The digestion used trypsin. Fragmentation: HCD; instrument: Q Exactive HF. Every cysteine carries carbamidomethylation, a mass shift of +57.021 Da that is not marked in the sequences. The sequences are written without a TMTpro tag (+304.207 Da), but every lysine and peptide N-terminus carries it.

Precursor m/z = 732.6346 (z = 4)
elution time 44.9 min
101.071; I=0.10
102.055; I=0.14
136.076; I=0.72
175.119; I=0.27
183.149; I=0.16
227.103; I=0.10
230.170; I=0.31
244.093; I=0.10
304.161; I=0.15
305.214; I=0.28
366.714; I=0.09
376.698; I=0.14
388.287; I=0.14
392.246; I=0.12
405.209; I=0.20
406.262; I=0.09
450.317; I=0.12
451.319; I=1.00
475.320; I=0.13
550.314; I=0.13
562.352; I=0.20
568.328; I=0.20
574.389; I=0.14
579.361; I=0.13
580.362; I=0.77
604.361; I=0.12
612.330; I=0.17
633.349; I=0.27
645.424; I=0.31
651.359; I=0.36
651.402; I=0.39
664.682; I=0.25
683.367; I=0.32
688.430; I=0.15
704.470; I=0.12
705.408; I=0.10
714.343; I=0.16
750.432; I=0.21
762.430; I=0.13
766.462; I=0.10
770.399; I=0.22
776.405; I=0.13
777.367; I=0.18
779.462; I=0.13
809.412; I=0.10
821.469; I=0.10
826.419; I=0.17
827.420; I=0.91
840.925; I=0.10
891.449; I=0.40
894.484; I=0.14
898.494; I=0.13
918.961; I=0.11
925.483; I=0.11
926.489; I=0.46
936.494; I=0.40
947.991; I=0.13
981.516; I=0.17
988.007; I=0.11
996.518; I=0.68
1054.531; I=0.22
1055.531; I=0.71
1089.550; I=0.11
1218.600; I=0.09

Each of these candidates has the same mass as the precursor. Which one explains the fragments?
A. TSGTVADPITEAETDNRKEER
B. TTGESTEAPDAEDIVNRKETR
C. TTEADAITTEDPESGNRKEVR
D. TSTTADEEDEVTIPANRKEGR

It is A, TSGTVADPITEAETDNRKEER. The matched b and y ions number 16 for A, 3 for B, 2 for C and 2 for D.

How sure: secure
Assigned peaks: immonium E at 102.055; y1 at 175.119; y2 at 304.161; tag ion at 305.214; b1 at 406.262; b3 at 550.314; y6^2 at 568.328; b4-H2O at 633.349; b4 at 651.359; y14^3 at 664.682; b5 at 750.432; y10^2 at 776.405; b6 at 821.469; y11^2 at 840.925; y12^2 at 891.449; b7 at 936.494; y13^2 at 947.991; y14-NH3^2 at 988.007; y14^2 at 996.518; y16^2 at 1089.550